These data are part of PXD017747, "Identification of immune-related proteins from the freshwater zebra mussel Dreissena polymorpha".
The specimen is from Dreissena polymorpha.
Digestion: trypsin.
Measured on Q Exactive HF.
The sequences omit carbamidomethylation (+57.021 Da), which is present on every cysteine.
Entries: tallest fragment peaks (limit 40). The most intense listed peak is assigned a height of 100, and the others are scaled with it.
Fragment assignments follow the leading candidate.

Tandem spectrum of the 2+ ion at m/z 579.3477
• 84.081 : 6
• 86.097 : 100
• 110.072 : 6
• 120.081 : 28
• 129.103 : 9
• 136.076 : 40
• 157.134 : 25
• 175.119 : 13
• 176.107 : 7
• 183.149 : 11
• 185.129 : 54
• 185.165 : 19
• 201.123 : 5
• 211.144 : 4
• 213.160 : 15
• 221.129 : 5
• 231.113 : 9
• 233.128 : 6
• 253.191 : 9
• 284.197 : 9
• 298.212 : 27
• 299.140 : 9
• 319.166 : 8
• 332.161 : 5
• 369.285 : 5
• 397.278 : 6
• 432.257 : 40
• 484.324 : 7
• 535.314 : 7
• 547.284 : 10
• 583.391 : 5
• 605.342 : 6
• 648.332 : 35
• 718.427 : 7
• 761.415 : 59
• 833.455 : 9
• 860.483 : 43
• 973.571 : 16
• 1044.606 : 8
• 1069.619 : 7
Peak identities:
86.097: immonium L/I
157.134: a2
175.119: y1
185.129: b2
185.165: int(IV-CO)
201.123: int(LS)
213.160: int(IV)
284.197: int(AIV)
298.212: b3
369.285: a4
397.278: b4
432.257: y4
547.284: y5
648.332: y6
761.415: y7
860.483: y8
973.571: y9
1044.606: y10
Sequences that fit:
* IAIVITDGLSR (0.99)
Modified residues: none
Chemical formula: C51H92N14O16
Theoretical neutral mass: 1156.6816 Da
Intensity explained: 70%
Backbone bonds with an ion: 8 of 10
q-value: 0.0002
Precursor neutral mass: 1156.681 Da